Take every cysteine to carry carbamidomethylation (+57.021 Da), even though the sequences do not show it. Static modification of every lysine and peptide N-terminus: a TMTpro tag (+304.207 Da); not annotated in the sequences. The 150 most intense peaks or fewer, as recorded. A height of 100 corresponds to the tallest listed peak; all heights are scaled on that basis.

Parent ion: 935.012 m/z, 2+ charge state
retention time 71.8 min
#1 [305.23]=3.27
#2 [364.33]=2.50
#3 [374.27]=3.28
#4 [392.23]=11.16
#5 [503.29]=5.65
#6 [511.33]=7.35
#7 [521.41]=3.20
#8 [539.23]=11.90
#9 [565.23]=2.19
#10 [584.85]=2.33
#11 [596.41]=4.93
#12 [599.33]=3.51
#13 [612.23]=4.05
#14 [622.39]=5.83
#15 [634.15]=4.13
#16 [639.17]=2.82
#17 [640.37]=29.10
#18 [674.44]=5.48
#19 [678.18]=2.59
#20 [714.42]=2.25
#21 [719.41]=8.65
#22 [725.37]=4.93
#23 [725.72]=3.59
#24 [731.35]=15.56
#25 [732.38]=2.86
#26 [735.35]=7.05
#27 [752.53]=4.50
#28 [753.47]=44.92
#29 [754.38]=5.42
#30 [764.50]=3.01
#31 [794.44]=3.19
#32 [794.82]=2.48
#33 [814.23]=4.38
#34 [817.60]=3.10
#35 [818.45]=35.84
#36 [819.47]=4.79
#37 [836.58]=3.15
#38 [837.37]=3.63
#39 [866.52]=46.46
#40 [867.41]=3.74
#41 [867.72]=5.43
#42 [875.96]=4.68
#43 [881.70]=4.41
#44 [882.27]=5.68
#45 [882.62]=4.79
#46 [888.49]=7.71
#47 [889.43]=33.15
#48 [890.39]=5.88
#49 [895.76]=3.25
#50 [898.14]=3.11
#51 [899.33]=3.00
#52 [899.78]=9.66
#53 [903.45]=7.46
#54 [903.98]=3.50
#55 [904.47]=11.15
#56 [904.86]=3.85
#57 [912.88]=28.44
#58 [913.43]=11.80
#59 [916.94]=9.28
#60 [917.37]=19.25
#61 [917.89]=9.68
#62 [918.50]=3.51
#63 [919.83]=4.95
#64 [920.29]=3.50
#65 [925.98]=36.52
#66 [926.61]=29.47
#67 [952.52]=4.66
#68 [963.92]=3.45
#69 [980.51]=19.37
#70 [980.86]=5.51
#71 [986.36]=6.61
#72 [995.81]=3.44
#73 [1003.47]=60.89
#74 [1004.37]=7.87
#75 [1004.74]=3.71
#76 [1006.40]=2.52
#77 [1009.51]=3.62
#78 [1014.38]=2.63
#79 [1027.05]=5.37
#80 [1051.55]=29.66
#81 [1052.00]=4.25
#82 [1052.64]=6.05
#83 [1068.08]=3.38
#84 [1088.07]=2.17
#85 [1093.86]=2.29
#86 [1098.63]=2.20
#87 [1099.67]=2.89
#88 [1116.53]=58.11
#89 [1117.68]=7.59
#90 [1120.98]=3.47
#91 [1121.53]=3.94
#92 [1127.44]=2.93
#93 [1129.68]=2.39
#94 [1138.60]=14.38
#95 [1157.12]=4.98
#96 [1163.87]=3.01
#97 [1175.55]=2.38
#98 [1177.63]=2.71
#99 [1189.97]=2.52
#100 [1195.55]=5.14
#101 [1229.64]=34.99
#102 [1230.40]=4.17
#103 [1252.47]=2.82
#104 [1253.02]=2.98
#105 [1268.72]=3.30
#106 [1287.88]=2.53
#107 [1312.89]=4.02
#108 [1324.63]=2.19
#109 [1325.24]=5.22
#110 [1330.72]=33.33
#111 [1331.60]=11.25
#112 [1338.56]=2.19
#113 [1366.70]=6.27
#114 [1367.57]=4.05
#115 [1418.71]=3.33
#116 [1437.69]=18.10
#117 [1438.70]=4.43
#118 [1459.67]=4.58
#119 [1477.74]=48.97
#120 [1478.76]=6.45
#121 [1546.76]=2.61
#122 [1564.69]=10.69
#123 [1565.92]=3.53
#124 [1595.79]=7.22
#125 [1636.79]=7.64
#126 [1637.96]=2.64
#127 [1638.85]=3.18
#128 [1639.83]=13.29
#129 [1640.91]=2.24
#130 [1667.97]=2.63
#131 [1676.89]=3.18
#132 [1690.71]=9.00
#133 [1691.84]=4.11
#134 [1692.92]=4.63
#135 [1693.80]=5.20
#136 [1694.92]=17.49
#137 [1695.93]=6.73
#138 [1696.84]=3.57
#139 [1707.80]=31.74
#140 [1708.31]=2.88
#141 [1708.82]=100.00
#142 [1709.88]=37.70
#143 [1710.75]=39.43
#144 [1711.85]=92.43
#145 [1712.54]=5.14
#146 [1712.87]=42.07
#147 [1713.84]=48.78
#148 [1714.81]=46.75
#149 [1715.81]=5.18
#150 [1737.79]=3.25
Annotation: 503.29 = y(5), 674.44 = y(7) +GN, 731.35 = y(8) +G, 818.45 = y(9) +S, 889.43 = y(10) +A, 1003.47 = y(11) +N, 1116.53 = y(12) +L, 1229.64 = y(13) +L, 1330.72 = y(14) +T, 1477.74 = y(15) +F, 392.23 = b(1) +S, 539.23 = b(2) +F, 640.37 = b(3) +T, 753.47 = b(4) +L, 866.52 = b(5) +L, 980.51 = b(6) +N, 1051.55 = b(7) +A, 1138.60 = b(8) +S, 1195.55 = b(9) +G, 1366.70 = b(11) +GN, 1437.69 = b(12) +A, 1595.79 = b(14) +GT, 1694.92 = b(15) +V, 599.33 = y(6)-H2O, 1098.63 = y(12)-H2O, 622.39 = b(3)-H2O, 735.35 = b(4)-H2O, 1177.63 = b(9)-H2O, 1676.89 = b(15)-H2O, 364.33 = a(1), 511.33 = a(2), 725.37 = a(4), 952.52 = a(6), 925.98 = parent-H2O^2, 732.38 = y(8) iso1, 754.38 = b(4) iso1, 819.47 = y(9) iso1, 867.41 = b(5) iso1, 890.39 = y(10) iso1, 1004.37 = y(11) iso1, 1117.68 = y(12) iso1, 1331.60 = y(14) iso1, 1367.57 = b(11) iso1, 1438.70 = b(12) iso1, 1478.76 = y(15) iso1, 1695.93 = b(15) iso1
First choice: SFTLLNASGGNAGTVR
Confidence: near certain
Alternatives: none in contention
Mods: only the fixed ones
Monoisotopic mass: 1868.0077 Da
Bonds covered: 13 of 15
Source protein: Serine protease (KY5_5120, A0A291QF06)
Protein positions: 93-108
Taxon: Streptomyces formicae
Measured neutral mass: 1868.009 Da
Residues the ladder does not order: G10-N11, G13-T14

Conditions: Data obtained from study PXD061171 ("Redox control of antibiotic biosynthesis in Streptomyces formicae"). The sample was sourced from Streptomyces formicae. Experimental condition: material: whole-cell biomass; medium: SFM agar; time: 5 days growth. The proteins had been digested by trypsin. The fragmentation method was CID, and the measurements were made on Orbitrap Eclipse. Fragments were measured at unit resolution, so match them within 0.5 m/z.